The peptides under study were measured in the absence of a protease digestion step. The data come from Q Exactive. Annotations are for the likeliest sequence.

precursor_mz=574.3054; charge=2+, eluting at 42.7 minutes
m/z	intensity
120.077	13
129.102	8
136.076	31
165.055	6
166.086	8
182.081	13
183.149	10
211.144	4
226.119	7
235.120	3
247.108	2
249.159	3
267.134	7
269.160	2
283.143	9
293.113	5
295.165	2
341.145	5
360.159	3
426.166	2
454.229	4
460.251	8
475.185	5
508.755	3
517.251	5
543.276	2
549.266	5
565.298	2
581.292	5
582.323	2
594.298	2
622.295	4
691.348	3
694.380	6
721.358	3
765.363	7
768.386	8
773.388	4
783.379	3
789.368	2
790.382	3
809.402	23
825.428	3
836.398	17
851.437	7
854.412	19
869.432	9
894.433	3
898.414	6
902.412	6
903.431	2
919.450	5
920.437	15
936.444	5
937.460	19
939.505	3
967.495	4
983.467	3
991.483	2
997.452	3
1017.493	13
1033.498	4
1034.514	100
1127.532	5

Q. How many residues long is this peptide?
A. The peptide is 10 residues long.

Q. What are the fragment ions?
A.
* 166.086 = y1+
* 267.134 = y2+
* 581.292 = y5+
* 694.380 = y6+
* 809.402 = y7+
* 937.460 = y8+
* 1034.514 = y9+
* 211.144 = b2+
* 454.229 = b4+
* 919.450 = y8-H2O+
* 920.437 = y8-NH3+
* 1017.493 = y9-NH3+
* 508.755 = y9-H2O++
* 183.149 = a2+
* 565.298 = p-H2O++
* 226.119 = int(PQ)
* 341.145 = int(PQD)
* 582.323 = int(PQDLK)

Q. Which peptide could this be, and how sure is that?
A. LPQDLKGETF 99%

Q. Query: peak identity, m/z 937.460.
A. m/z 937.460 is labelled y8+, which refers to the last 8 residues (QDLKGETF), charge 1+.

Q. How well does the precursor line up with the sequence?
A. Expected m/z 574.3033; deviation +3.6 ppm.

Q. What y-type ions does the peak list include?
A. y1, y2, y5, y6, y7, y8 and y9.